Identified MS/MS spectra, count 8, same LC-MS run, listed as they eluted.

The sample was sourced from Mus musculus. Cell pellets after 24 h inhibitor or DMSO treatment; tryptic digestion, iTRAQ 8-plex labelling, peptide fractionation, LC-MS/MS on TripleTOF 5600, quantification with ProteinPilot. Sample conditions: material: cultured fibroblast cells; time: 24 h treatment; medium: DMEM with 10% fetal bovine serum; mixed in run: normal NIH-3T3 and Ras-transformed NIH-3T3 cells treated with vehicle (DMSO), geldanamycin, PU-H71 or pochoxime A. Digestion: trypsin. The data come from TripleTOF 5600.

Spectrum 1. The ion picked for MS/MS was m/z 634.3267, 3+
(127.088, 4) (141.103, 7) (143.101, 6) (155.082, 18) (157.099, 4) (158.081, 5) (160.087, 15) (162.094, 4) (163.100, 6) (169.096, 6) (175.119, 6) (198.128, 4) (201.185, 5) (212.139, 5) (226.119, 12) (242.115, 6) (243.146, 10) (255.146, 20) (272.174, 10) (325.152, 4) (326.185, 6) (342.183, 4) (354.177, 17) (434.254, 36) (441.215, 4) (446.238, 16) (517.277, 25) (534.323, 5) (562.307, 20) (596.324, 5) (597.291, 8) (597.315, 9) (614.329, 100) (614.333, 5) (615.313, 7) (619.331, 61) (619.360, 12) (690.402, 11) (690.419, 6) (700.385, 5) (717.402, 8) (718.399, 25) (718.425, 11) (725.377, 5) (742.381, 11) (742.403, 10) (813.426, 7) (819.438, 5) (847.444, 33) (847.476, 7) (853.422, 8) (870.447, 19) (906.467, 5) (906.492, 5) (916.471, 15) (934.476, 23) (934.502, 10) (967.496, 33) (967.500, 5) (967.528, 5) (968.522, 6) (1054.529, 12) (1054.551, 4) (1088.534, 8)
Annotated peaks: 175.119 -> y1 +R; 272.174 -> y2 +P; 446.238 -> y4 +SS; 517.277 -> y5 +A; 614.329 -> y6 +P; 742.381 -> y7 +Q; 813.426 -> y8 +A; 870.447 -> y9 +G; 967.496 -> y10 +P; 1054.529 -> y11 +S; 434.254 -> b1 +(itraq8)-E; 562.307 -> b2 +Q; 619.331 -> b3 +G; 718.399 -> b4 +V; 847.444 -> b5 +E; 934.476 -> b6 +S; 1088.534 -> b8 +PG; 255.146 -> y2-NH3; 342.183 -> y3-NH3; 596.324 -> y6-H2O; 597.291 -> y6-NH3; 853.422 -> y9-NH3; 700.385 -> b4-H2O; 916.471 -> b6-H2O; 534.323 -> a2; 127.088 -> PG-CO internal; 141.103 -> PA-CO internal; 155.082 -> PG internal; 169.096 -> PA internal; 226.119 -> QP internal; 242.115 -> SPG internal; 354.177 -> PGAQ internal
Top candidate: (itraq8)-EQGVESPGAQPASSPR (99%)
Mass error: -0.6 ppm
Stretches of unproven order: none

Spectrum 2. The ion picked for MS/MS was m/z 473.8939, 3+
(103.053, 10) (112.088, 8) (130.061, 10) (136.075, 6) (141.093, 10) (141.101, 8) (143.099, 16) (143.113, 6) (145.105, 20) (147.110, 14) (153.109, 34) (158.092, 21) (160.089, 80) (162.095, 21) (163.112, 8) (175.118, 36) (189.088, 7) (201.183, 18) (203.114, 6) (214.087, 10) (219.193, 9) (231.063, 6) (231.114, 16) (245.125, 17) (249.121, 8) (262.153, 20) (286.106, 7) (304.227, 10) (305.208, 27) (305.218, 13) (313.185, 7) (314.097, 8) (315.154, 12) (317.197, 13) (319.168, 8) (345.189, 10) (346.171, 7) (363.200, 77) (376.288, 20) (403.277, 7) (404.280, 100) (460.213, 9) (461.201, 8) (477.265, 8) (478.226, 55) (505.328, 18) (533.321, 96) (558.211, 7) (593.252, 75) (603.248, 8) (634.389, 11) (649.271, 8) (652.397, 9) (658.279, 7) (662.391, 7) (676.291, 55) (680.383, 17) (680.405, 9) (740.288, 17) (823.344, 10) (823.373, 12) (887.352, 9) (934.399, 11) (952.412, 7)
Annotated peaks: 175.118 -> y1 +R; 262.153 -> y2 +S; 363.200 -> y3 +T; 478.226 -> y4 +D; 593.252 -> y5 +D; 740.288 -> y6 +M(ox); 887.352 -> y7 +F; 404.280 -> b1 +(itraq8)-V; 533.321 -> b2 +E; 680.383 -> b3 +F; 158.092 -> y1-NH3; 245.125 -> y2-NH3; 345.189 -> y3-H2O; 346.171 -> y3-NH3; 460.213 -> y4-H2O; 461.201 -> y4-NH3; 676.291 -> y6-CH4SO; 662.391 -> b3-H2O; 376.288 -> a1; 505.328 -> a2; 652.397 -> a3; 189.088 -> TS internal; 231.063 -> DD internal; 112.088 -> immonium R-NH3
Top candidate: (itraq8)-VEFM(ox)DDTSR (99%)
Mass error: -3.9 ppm
Stretches of unproven order: none

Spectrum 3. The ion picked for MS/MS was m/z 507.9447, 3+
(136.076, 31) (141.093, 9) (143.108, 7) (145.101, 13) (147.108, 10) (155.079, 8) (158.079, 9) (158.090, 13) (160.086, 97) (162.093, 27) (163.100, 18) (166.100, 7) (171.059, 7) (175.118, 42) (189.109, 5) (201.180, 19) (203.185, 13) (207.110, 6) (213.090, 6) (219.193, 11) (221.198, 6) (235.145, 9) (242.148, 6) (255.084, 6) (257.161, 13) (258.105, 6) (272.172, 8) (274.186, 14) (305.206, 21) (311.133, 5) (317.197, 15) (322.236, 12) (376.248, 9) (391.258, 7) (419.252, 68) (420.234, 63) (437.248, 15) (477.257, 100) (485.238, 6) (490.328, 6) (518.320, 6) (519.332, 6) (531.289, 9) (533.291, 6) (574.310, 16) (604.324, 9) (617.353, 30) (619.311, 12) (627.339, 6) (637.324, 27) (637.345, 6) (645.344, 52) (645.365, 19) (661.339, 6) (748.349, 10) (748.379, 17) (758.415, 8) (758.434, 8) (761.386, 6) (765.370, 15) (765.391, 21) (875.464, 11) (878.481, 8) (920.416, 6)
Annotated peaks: 175.118 -> y1 +R; 274.186 -> y2 +V; 437.248 -> y3 +Y; 637.324 -> y5 +EA; 765.391 -> y6 +Q; 878.481 -> y7 +L; 419.252 -> b1 +(itraq8)-N; 158.090 -> y1-NH3; 257.161 -> y2-NH3; 619.311 -> y5-H2O; 748.349 -> y6-NH3; 627.339 -> b4-NH3; 391.258 -> a1; 136.076 -> immonium Y
Top candidate: (itraq8)-NGPALQEAYVR (99%)
Mass error: -8.6 ppm
Stretches of unproven order: G2-A4, E7-A8

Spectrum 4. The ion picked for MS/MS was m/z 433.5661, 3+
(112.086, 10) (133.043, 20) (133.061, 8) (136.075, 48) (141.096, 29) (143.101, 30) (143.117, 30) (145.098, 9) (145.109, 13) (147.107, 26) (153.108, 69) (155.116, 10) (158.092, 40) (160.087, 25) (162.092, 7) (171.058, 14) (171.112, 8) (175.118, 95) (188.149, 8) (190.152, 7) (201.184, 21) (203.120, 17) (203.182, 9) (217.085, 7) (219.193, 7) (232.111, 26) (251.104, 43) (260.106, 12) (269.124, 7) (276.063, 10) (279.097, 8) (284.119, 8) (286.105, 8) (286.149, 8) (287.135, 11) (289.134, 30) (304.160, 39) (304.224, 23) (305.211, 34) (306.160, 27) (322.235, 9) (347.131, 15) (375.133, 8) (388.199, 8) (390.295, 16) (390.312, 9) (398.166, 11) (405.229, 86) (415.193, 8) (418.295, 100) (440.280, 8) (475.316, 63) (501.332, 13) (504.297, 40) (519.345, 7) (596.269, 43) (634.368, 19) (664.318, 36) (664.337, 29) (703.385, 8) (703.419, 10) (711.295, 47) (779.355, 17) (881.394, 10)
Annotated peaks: 175.118 -> y1 +R; 304.160 -> y2 +E; 596.269 -> y4 +YE; 711.295 -> y5 +D; 881.394 -> y7 +GL; 418.295 -> b1 +(itraq8)-L; 475.316 -> b2 +G; 703.419 -> b4 +LD; 158.092 -> y1-NH3; 286.149 -> y2-H2O; 287.135 -> y2-NH3; 415.193 -> y3-H2O; 390.295 -> a1; 112.086 -> immonium R-NH3; 136.075 -> immonium Y; 305.211 -> intact tag
Top candidate: (itraq8)-LGLDYEER (99%)
Mass error: -4.3 ppm
Stretches of unproven order: Y5-E6

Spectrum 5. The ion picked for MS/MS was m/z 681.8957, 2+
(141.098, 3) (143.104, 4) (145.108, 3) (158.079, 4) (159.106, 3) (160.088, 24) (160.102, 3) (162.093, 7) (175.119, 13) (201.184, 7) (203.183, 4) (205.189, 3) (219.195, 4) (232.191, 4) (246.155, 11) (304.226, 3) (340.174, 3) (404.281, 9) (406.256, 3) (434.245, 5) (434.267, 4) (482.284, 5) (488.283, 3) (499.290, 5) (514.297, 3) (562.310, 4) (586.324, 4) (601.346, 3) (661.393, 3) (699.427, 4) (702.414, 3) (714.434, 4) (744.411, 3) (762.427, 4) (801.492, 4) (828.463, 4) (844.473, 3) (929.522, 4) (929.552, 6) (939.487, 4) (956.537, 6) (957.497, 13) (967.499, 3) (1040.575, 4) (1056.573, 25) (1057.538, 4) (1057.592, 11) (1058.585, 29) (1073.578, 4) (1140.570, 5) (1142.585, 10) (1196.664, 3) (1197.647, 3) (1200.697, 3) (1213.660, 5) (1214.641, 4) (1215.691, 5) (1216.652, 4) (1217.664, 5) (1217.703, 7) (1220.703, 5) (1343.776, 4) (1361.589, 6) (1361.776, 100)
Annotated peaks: 175.119 -> y1 +R; 246.155 -> y2 +A; 488.283 -> y4 +LE; 702.414 -> y6 +TL; 801.492 -> y7 +V; 929.552 -> y8 +Q; 562.310 -> b2 +(itraq8)-EQ; 661.393 -> b3 +V; 762.427 -> b4 +T; 744.411 -> b4-H2O; 406.256 -> a1
Top candidate: (itraq8)-EQVTLLEAR (90%)
Mass error: -3.9 ppm
Stretches of unproven order: L6-E7

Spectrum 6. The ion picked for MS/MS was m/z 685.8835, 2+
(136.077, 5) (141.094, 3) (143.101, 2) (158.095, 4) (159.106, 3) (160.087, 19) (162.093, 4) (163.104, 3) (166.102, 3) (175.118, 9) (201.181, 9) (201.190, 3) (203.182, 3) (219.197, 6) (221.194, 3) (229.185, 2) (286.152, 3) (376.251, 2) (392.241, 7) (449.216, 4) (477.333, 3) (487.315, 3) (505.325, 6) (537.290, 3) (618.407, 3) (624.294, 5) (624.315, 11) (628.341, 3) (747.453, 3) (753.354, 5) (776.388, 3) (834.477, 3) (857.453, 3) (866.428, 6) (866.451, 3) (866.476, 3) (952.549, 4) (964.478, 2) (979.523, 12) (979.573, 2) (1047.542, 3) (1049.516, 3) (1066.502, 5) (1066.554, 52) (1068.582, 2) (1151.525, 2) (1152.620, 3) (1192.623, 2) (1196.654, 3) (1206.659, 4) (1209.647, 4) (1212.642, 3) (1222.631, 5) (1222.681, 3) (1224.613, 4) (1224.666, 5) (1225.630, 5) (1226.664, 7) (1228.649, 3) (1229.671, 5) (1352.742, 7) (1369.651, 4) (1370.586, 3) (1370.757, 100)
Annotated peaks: 175.118 -> y1 +R; 624.315 -> y5; 753.354 -> y6 +E; 866.428 -> y7 +L; 979.523 -> y8 +L; 392.241 -> b1 +(itraq8)-S; 505.325 -> b2 +L; 618.407 -> b3 +L; 747.453 -> b4 +E; 834.477 -> b5 +S; 1068.582 -> b7 +AY; 1196.654 -> b8 +Q; 158.095 -> y1-NH3; 286.152 -> y2-NH3; 449.216 -> y3-NH3; 487.315 -> b2-H2O; 477.333 -> a2; 1370.757 -> precursor; 136.077 -> immonium Y
Top candidate: (itraq8)-SLLESAYQR (99%)
Mass error: +1.2 ppm
Stretches of unproven order: A6-Y7

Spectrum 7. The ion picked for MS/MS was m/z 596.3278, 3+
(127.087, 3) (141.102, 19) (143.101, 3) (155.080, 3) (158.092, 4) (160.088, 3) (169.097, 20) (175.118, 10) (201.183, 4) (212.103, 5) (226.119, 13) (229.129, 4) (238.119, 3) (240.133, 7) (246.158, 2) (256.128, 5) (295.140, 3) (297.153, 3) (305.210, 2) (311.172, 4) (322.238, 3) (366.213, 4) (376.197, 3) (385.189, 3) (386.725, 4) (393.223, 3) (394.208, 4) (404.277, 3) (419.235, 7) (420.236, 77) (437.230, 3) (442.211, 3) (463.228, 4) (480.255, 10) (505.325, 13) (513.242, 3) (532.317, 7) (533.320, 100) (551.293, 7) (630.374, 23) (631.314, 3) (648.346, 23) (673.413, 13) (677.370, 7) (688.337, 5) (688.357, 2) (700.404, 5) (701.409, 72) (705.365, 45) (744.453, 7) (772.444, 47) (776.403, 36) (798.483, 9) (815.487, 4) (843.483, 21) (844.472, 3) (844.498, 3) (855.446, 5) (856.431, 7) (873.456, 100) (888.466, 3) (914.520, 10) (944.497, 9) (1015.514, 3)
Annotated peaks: 175.118 -> y1 +R; 246.158 -> y2 +A; 393.223 -> y3 +F; 480.255 -> y4 +S; 551.293 -> y5 +A; 648.346 -> y6 +P; 705.365 -> y7 +G; 776.403 -> y8 +A; 873.456 -> y9 +P; 437.230 -> y9²⁺; 944.497 -> y10 +A; 1015.514 -> y11 +A; 420.236 -> b1 +(itraq8)-D; 533.320 -> b2 +L; 630.374 -> b3 +P; 701.409 -> b4 +A; 772.444 -> b5 +A; 843.483 -> b6 +A; 914.520 -> b7 +A; 158.092 -> y1-NH3; 229.129 -> y2-NH3; 376.197 -> y3-NH3; 463.228 -> y4-NH3; 631.314 -> y6-NH3; 688.337 -> y7-NH3; 855.446 -> y9-H2O; 856.431 -> y9-NH3; 505.325 -> a2; 673.413 -> a4; 744.453 -> a5; 815.487 -> a6; 127.087 -> GP-CO internal; 141.102 -> PA-CO internal; 155.080 -> GP internal; 169.097 -> PA internal; 226.119 -> PAG internal; 238.119 -> PAS-H2O internal; 240.133 -> PAA internal; 256.128 -> PAS internal; 297.153 -> APAG internal; 311.172 -> PAAA internal; 394.208 -> PAGPA internal; 305.210 -> intact tag
Top candidate: (itraq8)-DLPAAAAPAGPASFAR (99%)
Mass error: -3.6 ppm
Stretches of unproven order: none

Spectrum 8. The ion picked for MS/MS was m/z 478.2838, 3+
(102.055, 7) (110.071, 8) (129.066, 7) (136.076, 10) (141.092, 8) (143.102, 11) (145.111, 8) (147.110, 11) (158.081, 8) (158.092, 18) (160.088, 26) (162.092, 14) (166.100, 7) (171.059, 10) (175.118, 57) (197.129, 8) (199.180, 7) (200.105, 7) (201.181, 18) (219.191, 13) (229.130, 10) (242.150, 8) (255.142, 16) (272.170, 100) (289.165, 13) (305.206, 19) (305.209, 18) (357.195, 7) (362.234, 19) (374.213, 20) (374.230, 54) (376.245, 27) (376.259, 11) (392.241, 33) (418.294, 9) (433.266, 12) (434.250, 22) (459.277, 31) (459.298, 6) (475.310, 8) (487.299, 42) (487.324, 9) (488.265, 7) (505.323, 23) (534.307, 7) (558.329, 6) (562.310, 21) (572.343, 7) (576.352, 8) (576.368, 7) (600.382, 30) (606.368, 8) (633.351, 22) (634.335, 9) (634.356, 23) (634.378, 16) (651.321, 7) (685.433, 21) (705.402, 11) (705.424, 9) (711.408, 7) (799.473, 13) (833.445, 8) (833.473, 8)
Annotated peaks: 175.118 -> y1 +R; 374.213 -> y3 +QA; 487.299 -> y4 +I; 600.382 -> y5 +I; 799.473 -> y7 +AQ; 392.241 -> b1 +(itraq8)-S; 505.323 -> b2 +L; 634.378 -> b3 +E; 705.402 -> b4 +A; 833.473 -> b5 +Q; 158.092 -> y1-NH3; 229.130 -> y2-NH3; 357.195 -> y3-NH3; 711.408 -> y6-NH3; 487.324 -> b2-H2O; 606.368 -> a3; 102.055 -> immonium E; 305.209 -> intact tag
Top candidate: (itraq8)-SLEAQIIQAR (99%)
Mass error: -3.9 ppm
Stretches of unproven order: Q8-A9